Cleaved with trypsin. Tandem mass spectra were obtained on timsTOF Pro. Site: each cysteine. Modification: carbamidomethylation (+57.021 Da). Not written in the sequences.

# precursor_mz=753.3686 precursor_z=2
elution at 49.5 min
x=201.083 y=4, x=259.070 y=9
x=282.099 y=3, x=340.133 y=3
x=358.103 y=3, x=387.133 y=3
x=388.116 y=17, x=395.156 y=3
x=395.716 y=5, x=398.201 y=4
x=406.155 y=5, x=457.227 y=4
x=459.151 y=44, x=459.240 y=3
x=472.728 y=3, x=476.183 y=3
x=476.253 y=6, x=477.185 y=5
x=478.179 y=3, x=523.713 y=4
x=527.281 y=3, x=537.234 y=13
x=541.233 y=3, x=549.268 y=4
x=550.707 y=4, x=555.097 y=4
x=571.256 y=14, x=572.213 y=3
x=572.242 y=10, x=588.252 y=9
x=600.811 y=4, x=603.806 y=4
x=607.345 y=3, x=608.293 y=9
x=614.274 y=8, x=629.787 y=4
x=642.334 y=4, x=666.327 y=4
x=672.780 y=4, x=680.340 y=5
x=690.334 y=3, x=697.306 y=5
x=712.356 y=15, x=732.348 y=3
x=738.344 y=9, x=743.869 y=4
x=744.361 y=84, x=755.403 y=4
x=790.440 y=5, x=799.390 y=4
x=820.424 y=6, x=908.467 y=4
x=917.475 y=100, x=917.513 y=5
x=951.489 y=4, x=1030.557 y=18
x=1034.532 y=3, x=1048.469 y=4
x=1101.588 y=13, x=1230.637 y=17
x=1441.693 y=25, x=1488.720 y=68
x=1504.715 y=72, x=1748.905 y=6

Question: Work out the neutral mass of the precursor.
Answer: 1504.723 Da, which is the difference m/z − 1.00728 multiplied by 2.

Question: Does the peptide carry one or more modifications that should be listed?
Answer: Yep: oxidation on M2.

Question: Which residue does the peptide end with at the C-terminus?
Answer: It is lysine (K).

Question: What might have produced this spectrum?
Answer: {"QM[Oxidation]EALPVALCTEK": 0.99}

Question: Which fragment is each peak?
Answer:
537.234: y4+
820.424: y7+
917.475: y8+
459.240: y8++
1030.557: y9+
1101.588: y10+
1230.637: y11+
476.183: b4+
680.340: y12-H2O++
259.070: b2-NH3+
387.133: b3-H2O+
388.116: b3-NH3+
459.151: b4-NH3+
571.256: b5-H2O+
572.242: b5-NH3+
951.489: b9-H2O+
744.361: parent-H2O++

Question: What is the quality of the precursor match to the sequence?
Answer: The error is -2.6 ppm relative to the theoretical m/z of 753.3706.